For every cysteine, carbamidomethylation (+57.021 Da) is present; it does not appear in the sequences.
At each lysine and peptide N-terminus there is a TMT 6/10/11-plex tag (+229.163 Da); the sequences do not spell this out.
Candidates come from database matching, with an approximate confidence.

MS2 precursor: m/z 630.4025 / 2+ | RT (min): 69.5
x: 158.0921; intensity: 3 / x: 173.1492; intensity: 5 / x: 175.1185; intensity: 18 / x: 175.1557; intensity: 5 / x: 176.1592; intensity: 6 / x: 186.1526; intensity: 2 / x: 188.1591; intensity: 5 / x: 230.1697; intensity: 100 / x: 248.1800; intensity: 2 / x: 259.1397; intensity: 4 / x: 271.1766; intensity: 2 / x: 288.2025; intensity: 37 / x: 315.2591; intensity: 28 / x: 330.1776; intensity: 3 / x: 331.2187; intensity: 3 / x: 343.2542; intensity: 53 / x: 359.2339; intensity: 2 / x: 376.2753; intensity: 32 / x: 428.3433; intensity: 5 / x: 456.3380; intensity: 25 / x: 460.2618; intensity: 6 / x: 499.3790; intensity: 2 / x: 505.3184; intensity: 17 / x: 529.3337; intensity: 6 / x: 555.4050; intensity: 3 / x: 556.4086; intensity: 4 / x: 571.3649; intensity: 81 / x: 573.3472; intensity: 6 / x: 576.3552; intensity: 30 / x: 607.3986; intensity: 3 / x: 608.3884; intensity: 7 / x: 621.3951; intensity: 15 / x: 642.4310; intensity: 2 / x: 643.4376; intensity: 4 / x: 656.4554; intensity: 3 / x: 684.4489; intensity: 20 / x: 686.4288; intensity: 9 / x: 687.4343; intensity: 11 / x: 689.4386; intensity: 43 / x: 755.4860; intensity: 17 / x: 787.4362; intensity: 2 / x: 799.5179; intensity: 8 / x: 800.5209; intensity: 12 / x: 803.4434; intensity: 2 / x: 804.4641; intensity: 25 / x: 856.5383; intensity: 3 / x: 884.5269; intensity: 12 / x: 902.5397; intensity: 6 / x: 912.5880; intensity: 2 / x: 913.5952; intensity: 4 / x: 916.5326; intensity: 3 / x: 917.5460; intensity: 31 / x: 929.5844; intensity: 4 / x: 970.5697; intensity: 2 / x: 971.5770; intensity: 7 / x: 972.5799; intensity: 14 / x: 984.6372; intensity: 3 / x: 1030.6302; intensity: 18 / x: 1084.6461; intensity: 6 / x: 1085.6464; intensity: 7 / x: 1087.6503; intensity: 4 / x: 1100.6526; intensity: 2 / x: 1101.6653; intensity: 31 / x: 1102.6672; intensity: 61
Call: LLDIAEK
Posterior probability: 98%
Mods: only the fixed ones
Formula: C52[13C]8H104N10[15N]2O16
Monoisotopic mass: 1258.7902 Da
Intensity explained: 61%
Bond coverage: 6 of 6
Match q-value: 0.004
Protein match: Replication factor C subunit 4 (Rfc4, Q99J62)
Location: 211-217
Protein's organism: Mus musculus
Precursor neutral mass: 1258.790 Da
Ion assignments: 376.2753 y(1), 505.3184 y(2), 576.3552 y(3), 689.4386 y(4), 804.4641 y(5), 917.5460 y(6), 343.2542 b(1), 456.3380 b(2), 571.3649 b(3), 684.4489 b(4), 755.4860 b(5), 884.5269 b(6), 787.4362 y(5)-NH3, 315.2591 a(1), 428.3433 a(2), 656.4554 a(4), 856.5383 a(6), 621.3951 p-H2O^2, 230.1697 tag ion

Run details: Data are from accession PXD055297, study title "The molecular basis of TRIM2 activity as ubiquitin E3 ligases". Organisms in this study: Homo sapiens and Mus musculus. Sample details: method: TMT isobaric labelling, high pH reversed-phase fractionation, nanoLC-MS/MS DDA; fraction: fraction 3. Protease used: trypsin. Fragmentation used: HCD.